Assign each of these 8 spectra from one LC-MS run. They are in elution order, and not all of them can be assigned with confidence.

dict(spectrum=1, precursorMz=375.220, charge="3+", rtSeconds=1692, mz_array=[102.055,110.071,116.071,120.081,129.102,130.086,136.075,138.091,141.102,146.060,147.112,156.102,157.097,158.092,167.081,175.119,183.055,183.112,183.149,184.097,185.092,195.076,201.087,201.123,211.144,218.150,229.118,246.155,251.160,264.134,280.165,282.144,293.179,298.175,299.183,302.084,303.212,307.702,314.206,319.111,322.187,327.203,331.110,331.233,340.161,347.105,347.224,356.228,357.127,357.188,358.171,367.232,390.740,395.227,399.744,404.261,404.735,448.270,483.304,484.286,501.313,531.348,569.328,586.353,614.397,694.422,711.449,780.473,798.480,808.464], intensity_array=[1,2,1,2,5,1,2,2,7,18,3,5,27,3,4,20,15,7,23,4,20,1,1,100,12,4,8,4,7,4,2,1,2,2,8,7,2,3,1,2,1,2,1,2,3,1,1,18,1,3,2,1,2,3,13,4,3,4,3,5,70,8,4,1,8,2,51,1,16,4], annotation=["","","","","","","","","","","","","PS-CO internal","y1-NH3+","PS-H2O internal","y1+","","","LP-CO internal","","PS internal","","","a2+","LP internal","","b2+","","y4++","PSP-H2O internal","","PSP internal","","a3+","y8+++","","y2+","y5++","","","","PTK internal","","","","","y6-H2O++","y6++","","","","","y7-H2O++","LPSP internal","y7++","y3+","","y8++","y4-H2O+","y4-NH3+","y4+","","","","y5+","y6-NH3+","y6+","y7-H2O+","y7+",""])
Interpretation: DLPSPLPTKR (99%)
Monoisotopic mass: 1122.6397 Da
Cleavages seen: 8 of 9
Neutral mass: 1122.638 Da

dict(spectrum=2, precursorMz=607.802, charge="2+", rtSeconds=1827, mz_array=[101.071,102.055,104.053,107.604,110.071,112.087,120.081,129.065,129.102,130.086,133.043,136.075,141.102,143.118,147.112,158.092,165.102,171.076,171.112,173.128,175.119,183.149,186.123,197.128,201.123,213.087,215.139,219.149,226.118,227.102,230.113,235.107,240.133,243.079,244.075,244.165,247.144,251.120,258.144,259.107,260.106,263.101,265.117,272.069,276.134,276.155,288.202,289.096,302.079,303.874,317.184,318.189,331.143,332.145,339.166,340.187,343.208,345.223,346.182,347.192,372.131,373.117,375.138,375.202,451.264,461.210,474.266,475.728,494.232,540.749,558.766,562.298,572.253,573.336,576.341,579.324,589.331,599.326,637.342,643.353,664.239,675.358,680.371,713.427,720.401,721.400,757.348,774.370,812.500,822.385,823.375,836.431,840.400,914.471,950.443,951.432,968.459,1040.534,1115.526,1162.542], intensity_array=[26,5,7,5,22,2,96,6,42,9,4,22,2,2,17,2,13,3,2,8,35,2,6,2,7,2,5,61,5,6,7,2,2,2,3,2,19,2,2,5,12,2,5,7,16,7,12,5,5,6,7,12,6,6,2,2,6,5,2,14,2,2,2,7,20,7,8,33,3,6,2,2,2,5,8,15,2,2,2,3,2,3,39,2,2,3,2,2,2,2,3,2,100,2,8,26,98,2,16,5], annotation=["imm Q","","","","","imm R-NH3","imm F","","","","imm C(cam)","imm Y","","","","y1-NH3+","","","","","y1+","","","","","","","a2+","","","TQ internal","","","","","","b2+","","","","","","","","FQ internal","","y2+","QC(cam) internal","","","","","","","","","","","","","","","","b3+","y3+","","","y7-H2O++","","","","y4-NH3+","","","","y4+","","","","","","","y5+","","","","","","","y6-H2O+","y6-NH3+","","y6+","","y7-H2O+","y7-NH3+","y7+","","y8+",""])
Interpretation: VFQC(cam)TQYIR (99%)
Monoisotopic mass: 1213.5914 Da
Cleavages seen: 8 of 8
Neutral mass: 1213.589 Da

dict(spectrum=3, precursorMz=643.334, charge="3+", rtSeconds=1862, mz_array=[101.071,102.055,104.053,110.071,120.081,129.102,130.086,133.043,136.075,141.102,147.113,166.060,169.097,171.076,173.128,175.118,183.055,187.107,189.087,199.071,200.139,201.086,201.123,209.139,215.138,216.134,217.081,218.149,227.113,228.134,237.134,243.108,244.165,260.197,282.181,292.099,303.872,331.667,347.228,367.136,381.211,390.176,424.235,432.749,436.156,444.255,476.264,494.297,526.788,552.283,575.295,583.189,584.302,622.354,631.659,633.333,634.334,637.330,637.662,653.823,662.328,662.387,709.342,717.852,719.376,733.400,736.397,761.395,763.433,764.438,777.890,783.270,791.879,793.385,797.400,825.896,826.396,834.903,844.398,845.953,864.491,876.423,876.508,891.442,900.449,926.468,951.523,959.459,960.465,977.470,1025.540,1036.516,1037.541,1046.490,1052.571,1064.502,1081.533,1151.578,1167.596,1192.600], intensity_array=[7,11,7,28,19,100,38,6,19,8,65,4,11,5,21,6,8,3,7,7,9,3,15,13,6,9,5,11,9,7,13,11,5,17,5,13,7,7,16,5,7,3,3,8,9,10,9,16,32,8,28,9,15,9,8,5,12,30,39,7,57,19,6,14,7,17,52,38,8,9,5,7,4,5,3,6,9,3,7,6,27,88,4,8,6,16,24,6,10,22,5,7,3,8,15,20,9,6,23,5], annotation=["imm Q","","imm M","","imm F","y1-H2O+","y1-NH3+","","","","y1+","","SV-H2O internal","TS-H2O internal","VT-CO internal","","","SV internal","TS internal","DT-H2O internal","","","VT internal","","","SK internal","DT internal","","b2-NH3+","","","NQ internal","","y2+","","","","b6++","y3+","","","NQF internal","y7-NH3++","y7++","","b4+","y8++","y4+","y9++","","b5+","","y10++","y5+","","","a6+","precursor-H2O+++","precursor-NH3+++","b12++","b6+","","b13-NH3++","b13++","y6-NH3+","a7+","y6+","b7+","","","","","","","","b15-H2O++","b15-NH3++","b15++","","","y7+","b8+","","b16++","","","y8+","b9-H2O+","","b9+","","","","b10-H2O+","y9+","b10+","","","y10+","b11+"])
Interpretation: SRVTMSVDTSKNQFSLK (99%)
Monoisotopic mass: 1926.9833 Da
Cleavages seen: 13 of 16
Neutral mass: 1926.980 Da

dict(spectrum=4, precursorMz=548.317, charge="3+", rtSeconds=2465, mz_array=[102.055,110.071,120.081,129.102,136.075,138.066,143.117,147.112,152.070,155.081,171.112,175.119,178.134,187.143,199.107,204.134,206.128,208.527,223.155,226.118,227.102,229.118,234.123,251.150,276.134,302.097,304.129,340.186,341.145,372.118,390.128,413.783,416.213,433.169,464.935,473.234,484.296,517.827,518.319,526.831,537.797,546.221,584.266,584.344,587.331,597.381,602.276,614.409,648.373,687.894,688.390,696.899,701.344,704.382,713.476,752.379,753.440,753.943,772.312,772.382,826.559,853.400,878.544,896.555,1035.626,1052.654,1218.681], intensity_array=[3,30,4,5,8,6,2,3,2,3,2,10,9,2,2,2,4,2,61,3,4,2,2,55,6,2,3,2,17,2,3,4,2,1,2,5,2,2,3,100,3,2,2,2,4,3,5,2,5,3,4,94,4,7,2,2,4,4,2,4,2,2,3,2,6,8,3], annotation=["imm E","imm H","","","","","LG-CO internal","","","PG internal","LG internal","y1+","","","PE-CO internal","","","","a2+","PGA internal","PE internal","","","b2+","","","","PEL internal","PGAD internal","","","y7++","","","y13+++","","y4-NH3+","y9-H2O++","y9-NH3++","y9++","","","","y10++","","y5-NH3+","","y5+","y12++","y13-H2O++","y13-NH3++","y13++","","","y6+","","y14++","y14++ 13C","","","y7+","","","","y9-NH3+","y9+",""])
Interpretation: HLPGADPELVLLGRR (99%)
Monoisotopic mass: 1641.9315 Da
Cleavages seen: 9 of 14
Neutral mass: 1641.929 Da

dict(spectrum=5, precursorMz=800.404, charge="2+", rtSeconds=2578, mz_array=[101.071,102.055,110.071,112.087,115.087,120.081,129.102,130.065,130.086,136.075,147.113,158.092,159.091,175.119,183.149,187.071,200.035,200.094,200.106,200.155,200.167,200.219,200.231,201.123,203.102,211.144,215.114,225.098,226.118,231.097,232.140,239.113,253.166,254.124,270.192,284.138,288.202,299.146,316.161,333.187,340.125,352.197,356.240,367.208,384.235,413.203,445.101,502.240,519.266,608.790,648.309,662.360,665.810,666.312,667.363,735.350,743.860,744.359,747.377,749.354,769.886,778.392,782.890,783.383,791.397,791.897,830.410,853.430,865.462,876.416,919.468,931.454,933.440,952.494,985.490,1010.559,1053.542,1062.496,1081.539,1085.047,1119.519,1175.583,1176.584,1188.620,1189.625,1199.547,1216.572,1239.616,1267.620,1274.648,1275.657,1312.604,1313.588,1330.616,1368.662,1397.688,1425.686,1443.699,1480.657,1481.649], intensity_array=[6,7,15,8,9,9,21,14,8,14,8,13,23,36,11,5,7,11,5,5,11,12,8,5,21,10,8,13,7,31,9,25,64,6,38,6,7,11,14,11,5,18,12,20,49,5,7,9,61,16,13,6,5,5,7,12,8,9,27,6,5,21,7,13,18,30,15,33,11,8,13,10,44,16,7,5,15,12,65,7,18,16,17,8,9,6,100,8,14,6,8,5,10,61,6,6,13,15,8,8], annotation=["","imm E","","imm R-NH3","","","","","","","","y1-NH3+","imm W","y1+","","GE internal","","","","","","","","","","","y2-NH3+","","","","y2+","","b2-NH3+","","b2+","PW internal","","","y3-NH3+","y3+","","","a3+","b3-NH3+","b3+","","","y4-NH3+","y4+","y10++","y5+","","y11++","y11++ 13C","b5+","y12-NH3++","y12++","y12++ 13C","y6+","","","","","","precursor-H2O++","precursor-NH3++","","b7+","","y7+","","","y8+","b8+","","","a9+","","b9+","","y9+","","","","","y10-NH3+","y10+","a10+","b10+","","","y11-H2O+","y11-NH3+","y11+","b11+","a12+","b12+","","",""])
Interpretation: IRNPWGEVEWTGR (99%)
Monoisotopic mass: 1598.7954 Da
Cleavages seen: 12 of 12
Neutral mass: 1598.793 Da

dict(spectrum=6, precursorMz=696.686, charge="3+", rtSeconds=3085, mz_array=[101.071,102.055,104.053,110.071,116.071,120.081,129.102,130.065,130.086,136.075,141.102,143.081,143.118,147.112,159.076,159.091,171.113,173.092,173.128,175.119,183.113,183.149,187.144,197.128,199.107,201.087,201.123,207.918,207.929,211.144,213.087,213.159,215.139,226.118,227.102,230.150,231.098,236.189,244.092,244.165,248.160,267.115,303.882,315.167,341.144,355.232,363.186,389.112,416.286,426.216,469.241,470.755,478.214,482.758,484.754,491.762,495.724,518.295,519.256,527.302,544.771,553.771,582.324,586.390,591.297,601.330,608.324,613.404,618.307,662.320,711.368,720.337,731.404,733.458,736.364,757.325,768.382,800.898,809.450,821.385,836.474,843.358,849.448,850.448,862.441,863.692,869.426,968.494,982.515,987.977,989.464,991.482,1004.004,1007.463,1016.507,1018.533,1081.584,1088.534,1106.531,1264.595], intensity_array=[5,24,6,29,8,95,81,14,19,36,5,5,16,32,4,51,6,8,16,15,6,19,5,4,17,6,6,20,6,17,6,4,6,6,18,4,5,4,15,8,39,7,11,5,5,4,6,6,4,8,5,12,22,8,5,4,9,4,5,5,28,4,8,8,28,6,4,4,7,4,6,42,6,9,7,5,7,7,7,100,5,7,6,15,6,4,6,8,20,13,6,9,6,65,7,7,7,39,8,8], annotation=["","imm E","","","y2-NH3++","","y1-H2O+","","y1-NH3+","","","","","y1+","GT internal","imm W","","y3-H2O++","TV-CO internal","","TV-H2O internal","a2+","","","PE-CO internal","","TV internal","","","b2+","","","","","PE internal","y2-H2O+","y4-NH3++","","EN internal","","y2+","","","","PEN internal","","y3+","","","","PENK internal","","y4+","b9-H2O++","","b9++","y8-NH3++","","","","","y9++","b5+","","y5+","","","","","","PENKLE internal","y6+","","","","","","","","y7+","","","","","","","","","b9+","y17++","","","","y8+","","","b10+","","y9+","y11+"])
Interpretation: LPENKLEGTVWTEIDDTK (99%)
Monoisotopic mass: 2087.0423 Da
Cleavages seen: 13 of 17
Neutral mass: 2087.036 Da

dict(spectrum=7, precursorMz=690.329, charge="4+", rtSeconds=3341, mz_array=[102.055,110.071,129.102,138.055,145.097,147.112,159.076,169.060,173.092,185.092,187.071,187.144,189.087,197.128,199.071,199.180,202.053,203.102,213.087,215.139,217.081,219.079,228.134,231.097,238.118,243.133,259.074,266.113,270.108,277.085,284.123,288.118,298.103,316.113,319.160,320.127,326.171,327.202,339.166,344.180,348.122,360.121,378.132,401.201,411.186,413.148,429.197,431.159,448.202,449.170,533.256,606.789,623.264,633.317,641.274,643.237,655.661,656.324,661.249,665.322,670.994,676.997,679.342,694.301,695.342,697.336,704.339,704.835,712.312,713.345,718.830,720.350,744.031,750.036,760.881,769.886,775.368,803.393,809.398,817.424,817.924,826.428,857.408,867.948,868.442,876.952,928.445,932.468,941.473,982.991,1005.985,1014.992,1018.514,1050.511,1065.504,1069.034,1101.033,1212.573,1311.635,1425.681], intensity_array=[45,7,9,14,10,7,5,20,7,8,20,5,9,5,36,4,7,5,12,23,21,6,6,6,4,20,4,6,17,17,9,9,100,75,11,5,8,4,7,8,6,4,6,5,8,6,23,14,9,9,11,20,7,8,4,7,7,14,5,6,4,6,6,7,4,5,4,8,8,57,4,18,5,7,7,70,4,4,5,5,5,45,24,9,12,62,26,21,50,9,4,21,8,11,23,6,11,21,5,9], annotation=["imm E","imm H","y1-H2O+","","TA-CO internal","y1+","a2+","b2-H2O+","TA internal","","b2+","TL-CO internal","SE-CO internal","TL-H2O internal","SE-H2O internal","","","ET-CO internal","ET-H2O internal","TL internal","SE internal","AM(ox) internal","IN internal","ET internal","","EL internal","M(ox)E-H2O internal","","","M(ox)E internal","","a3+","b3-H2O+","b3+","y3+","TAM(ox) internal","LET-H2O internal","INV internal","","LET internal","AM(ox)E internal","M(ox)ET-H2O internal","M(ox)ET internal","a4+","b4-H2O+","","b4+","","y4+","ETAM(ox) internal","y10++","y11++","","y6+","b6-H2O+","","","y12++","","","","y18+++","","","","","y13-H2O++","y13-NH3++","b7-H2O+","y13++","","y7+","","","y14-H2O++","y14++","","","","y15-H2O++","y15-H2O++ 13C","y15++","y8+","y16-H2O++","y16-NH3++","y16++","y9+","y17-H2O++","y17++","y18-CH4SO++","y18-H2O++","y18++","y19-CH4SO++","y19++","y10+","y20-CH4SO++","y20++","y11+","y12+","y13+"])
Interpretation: (ac)-GSELETAM(ox)ETLINVFHAHSGKEGDK (99%)
Monoisotopic mass: 2757.2916 Da
Cleavages seen: 21 of 24
Neutral mass: 2757.287 Da

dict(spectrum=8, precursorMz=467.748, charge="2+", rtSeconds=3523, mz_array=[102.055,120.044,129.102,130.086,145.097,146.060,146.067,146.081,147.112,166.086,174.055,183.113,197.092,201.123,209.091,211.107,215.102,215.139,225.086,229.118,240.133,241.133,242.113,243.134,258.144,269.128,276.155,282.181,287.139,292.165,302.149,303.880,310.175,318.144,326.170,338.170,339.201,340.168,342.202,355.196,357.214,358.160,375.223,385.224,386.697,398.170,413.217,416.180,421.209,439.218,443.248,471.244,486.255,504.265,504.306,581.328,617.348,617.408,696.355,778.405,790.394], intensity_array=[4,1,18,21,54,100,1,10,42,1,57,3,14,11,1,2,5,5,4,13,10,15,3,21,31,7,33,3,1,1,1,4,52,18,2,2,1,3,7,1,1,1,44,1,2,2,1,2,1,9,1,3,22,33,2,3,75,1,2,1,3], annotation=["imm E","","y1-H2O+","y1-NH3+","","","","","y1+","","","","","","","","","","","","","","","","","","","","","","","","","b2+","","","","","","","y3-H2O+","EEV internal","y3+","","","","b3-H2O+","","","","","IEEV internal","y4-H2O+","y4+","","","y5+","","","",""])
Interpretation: (ac)-M(ox)KIEEVK (55%); else (ac)-M(ox)KIEVEK (30%); else M(ox)K(ac)IEEVK (5%)
Neutral mass: 933.481 Da

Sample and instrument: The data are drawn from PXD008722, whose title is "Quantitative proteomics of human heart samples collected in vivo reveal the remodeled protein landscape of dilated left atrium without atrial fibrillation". Sampled organism(s): Homo sapiens. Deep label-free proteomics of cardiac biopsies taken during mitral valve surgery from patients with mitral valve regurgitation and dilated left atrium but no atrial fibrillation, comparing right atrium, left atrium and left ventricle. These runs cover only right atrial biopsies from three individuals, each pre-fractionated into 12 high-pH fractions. Conditions of this sample: material: right atrium biopsy; clinical group: mitral valve regurgitation; fraction: 2. The digesting enzyme was trypsin. The spectra come from Q Exactive, and fragmentation was by HCD.